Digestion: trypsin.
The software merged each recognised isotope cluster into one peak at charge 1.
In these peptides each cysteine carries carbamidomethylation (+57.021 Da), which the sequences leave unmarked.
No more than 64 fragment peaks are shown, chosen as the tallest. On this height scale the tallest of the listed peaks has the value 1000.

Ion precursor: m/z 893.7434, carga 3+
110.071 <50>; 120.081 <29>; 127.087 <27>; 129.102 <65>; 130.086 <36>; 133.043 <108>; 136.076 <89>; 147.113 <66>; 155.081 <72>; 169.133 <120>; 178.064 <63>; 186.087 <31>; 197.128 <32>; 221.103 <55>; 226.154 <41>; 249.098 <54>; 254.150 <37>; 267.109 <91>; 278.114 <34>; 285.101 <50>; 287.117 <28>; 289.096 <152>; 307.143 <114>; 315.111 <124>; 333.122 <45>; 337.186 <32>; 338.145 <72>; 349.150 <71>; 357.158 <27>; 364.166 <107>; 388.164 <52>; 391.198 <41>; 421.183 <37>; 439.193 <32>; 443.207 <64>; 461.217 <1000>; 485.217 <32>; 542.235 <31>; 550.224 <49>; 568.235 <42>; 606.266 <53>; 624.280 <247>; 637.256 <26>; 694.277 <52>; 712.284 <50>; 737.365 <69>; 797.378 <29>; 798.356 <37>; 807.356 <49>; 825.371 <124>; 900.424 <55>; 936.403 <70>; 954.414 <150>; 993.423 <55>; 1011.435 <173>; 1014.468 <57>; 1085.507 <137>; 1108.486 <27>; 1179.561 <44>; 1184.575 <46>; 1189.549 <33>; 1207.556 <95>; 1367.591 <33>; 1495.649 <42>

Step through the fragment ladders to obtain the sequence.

The precursor at m/z 893.7434, charge 3+, has a neutral mass of 2678.208 Da.

With water plus a proton (19.018) as the starting point, the y ladder from the C-terminus reads:
y1 147.113: +128.095 = K
y2 307.143: +160.030 = C(+57.02)
y3 364.166: +57.023 = G
y4 461.217: +97.051 = P
y5 624.280: +163.063 = Y
y6 737.365: +113.085 = L/I
y7 900.424: +163.059 = Y
y8 1014.468: +114.044 = N
y9 1085.507: +71.039 = A
y10 1184.575: +99.068 = V
Final y -> MH+: 1494.64 = an unresolved gap

b ladder as read from the N-terminus, with a proton (1.007) as the base:
b2 267.109: +266.102 = a gap, perhaps E + H
b3 338.145: +71.036 = A
b4 439.193: +101.048 = T
b5 568.235: +129.042 = E
b7 712.284: +144.049 = a gap, perhaps G + S
b8 825.371: +113.087 = L/I
b9 954.414: +129.043 = E
b10 1011.435: +57.021 = G
b11 1108.486: +97.051 = P
b12 1207.556: +99.070 = V
b13 1367.591: +160.035 = C(+57.02)
b14 1495.649: +128.058 = Q

The steps fix <gap 266.102>ATE<gap 144.049>LEGPVCQVANYLYPGCK, where a mass stands for residues that they leave open. Leu and Ile weigh the same, so both are written L.

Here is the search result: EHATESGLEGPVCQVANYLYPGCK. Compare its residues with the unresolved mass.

266.102 = EH (calculated 266.102)
144.049 = SG (calculated 144.053)
Whole peptide: calculated 2678.210 Da, measured 2678.208.

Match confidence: 99%
Explained peaks: 110.071 [imm. H], 127.087 [int(GP-CO)], 129.102 [y1-H2O], 130.086 [y1-NH3], 133.043 [imm. C(cam)], 136.076 [imm. Y], 147.113 [y1], 155.081 [int(GP)], 169.133 [int(PV-CO)], 186.087 [int(AN)], 197.128 [int(PV)], 249.098 [b2-H2O], 254.150 [int(GPV)], 267.109 [b2], 278.114 [int(NY)], 289.096 [int(CQ)], 307.143 [y2], 315.111 [int(PGC)], 338.145 [b3], 349.150 [int(ANY)], 357.158 [int(PVC)], 364.166 [y3], 388.164 [int(VCQ)], 391.198 [int(NYL)], 421.183 [b4-H2O], 439.193 [b4], 443.207 [y4-H2O], 461.217 [y4], 485.217 [int(PVCQ)], 550.224 [b5-H2O], 568.235 [b5], 624.280 [y5], 637.256 [b6-H2O], 694.277 [b7-H2O], 712.284 [b7], 737.365 [y6], 797.378 [a8], 807.356 [b8-H2O], 825.371 [b8], 900.424 [y7], 936.403 [b9-H2O], 954.414 [b9], 993.423 [b10-H2O], 1011.435 [b10], 1014.468 [y8], 1085.507 [y9], 1108.486 [b11], 1179.561 [a12], 1184.575 [y10], 1189.549 [b12-H2O], 1207.556 [b12], 1367.591 [b13], 1495.649 [b14]